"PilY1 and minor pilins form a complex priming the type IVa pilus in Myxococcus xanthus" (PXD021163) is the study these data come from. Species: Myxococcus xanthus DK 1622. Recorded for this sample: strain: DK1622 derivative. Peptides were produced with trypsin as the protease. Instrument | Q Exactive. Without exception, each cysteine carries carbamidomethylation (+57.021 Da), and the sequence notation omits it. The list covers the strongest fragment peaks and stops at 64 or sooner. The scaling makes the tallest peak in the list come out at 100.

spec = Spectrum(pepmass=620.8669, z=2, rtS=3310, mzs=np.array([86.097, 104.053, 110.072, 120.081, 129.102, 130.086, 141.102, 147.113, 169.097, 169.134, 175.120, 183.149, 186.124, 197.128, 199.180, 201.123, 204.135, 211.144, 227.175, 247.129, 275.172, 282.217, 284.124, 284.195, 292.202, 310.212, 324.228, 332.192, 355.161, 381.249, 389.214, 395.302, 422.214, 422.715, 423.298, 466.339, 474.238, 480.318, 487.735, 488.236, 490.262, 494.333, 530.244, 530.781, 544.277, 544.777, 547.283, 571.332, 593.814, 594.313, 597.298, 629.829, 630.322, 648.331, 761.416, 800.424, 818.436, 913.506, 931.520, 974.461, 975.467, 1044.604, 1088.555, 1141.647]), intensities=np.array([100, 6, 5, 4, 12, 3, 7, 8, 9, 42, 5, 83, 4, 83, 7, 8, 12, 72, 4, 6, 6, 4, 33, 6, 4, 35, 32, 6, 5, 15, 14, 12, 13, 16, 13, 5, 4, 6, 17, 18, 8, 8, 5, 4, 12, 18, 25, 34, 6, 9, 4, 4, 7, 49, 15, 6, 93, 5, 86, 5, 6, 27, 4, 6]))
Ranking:
1) VPILGITGTGGAGK (almost certain, 99%)
Molecular formula: C55H97N15O17
Theoretical neutral mass: 1239.7187 Da
Share of listed intensity explained: 80%
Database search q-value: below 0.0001
From protein: Fused isobutyryl-CoA mutase (icmF, Q1DA41)
Position in protein: 203-216
Taxon: Myxococcus xanthus
Precursor neutral mass: 1239.719 Da
Stretches of unproven order: none
Fragment ions:
86.097  immonium L/I
129.102  y1-H2O
130.086  y1-NH3
147.113  y1
169.134  a2
183.149  PI-CO internal
186.124  y2-H2O
197.128  b2
199.180  IL-CO internal
204.135  y2
211.144  PI internal
227.175  IL internal
275.172  y3
282.217  a3
284.195  ILG internal
292.202  b3-H2O
310.212  b3
324.228  PIL internal
332.192  y4
381.249  PILG internal
389.214  y5
395.302  a4
423.298  b4
480.318  b5
490.262  y6
494.333  PILGI internal
547.283  y7
571.332  y13²⁺
630.322  y8-H2O
648.331  y8
761.416  y9
800.424  y10-H2O
818.436  y10
913.506  y11-H2O
931.520  y11
1044.604  y12
1141.647  y13